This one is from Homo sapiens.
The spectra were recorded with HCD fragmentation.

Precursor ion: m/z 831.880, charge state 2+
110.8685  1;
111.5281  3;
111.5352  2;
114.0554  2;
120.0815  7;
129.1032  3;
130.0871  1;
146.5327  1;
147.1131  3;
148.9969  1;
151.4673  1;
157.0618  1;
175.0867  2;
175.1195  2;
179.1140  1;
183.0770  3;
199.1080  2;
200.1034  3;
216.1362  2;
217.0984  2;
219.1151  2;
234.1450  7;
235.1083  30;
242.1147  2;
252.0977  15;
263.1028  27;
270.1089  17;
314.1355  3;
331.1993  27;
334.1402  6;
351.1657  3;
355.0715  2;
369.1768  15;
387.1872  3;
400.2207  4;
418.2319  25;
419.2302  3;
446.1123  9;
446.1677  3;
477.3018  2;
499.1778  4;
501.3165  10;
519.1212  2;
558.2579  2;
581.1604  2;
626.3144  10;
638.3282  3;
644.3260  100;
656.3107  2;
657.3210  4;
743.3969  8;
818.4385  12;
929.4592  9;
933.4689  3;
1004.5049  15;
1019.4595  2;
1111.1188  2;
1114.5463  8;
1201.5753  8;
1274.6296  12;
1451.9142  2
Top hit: DFAQSGQDAVPESPSK 90%
PTMs: none; Elemental formula: C70H107N19O28; Species: Homo sapiens; Precursor neutral mass: 1661.745 Da; Residues the ladder does not order: D1-F2, G6-Q7, D8-A9, P11-E12
Peaks accounted for:
- 120.0815: imm(F)
- 129.1032: y1-H2O
- 130.0871: y1-NH3
- 147.1131: y1
- 200.1034: int. AQ
- 216.1362: y2-H2O
- 219.1151: int. FA
- 234.1450: y2
- 235.1083: a2
- 263.1028: b2
- 314.1355: int. PES
- 331.1993: y3
- 334.1402: b3
- 400.2207: y4-H2O
- 418.2319: y4
- 626.3144: y6-H2O
- 644.3260: y6
- 656.3107: y13-H2O 2+
- 743.3969: y7
- 929.4592: y9
- 1019.4595: b10
- 1114.5463: y11
- 1201.5753: y12